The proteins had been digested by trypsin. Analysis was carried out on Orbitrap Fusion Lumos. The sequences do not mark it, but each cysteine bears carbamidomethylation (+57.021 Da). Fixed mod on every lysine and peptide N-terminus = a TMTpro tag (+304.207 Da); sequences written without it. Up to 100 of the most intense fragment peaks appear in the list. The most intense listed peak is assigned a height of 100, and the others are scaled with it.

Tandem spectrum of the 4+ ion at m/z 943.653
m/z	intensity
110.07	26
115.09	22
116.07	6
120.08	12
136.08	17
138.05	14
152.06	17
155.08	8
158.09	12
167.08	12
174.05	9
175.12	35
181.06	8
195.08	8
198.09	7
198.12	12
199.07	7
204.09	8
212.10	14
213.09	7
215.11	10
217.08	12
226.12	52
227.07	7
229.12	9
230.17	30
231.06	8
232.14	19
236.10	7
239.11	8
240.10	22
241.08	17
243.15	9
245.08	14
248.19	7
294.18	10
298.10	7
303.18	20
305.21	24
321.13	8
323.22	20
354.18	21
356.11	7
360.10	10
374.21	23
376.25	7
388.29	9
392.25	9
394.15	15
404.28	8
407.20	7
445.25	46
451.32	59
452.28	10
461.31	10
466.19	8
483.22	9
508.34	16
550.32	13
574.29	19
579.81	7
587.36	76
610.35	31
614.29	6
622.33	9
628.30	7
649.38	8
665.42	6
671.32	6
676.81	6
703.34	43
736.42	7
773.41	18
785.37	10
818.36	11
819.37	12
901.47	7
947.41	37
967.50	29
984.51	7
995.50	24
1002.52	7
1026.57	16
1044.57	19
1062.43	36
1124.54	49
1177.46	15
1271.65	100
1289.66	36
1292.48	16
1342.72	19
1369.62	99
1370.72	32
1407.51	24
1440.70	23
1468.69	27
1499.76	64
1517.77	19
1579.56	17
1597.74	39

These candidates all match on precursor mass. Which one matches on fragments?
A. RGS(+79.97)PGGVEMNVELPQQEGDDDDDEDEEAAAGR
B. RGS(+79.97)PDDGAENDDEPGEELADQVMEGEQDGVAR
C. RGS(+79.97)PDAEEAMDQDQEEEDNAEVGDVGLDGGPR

Answer: A

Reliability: high
Identified fragments: 155.08: int. PG; 158.09: y1-NH3+; 175.12: y1+; 198.12: int. PQ-CO; 212.10: int. PGG; 215.11: y2-NH3+; 217.08: int. DE-CO; 226.12: int. PQ; 227.07: int. DE-H2O; 229.12: int. VE; 231.06: int. DD; 232.14: y2+; 245.08: int. DE; 294.18: b3-H3PO4++; 303.18: y3+; 305.21: tag ion; 354.18: int. PQQ; 360.10: int. DDE; 374.21: y4+; 445.25: y5+; 461.31: b1+; 483.22: int. PQQE; 574.29: y6+; 587.36: b3-H3PO4+; 628.30: b9++; 676.81: b10-NH3++; 703.34: y7+; 818.36: y8+; 947.41: y9+; 967.50: a7+; 995.50: b7+; 1026.57: b8-H3PO4+; 1062.43: y10+; 1124.54: b8+; 1177.46: y11+; 1271.65: b10-H3PO4+; 1292.48: y12+; 1369.62: b10+; 1370.72: b11-H3PO4+; 1407.51: y13+; 1440.70: a11+; 1468.69: b11+; 1499.76: b12-H3PO4+; 1579.56: y15+; 1597.74: b12+